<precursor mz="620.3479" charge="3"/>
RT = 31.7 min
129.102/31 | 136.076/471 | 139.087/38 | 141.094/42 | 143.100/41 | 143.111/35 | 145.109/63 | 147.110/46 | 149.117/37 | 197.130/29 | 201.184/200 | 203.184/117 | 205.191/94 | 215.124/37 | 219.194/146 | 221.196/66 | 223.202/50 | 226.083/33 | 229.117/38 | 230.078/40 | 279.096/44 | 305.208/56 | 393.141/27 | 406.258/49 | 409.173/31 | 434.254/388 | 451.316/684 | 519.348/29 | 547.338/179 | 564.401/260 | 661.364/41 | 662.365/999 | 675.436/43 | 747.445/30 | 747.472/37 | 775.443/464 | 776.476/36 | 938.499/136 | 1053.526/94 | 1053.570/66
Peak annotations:
- 451.316: y1
- 564.401: y2
- 434.254: b1
- 547.338: b2
- 662.365: b3
- 775.443: b4
- 938.499: b5
- 1053.526: b6
- 675.436: y3-NH3
- 406.258: a1
- 519.348: a2
- 229.117: int. LD
- 230.078: int. DN
- 279.096: int. YD
- 393.141: int. YDN
- 136.076: Y immonium
Best hit: [iTRAQ8plex]-ELDLYDNQIK[iTRAQ8plex], probability 99%
Chemical formula: C69[13C]14H135N19[15N]2O26; Monoisotopic mass: 1858.0298 Da; Precursor mass error: -4.2 ppm; Explained intensity: 74%; Bond coverage: 8 of 9; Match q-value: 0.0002; Protein match: Protein phosphatase 1 regulatory subunit 7 (PPP1R7, A0ABI7XGP7); Protein positions: 118-127; Organism: Felis catus; Observed mass: 1858.022 Da; Order not shown by the fragments: N7-Q8

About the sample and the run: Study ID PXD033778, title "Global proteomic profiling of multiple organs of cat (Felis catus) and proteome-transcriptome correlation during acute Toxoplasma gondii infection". The sample derives from Felis catus. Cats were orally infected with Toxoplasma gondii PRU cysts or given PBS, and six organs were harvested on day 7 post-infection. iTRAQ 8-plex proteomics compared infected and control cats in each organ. Conditions of this sample: time: 7 days post-infection. The peptides come from proteins digested with trypsin. Instrument for these spectra: TripleTOF 5600.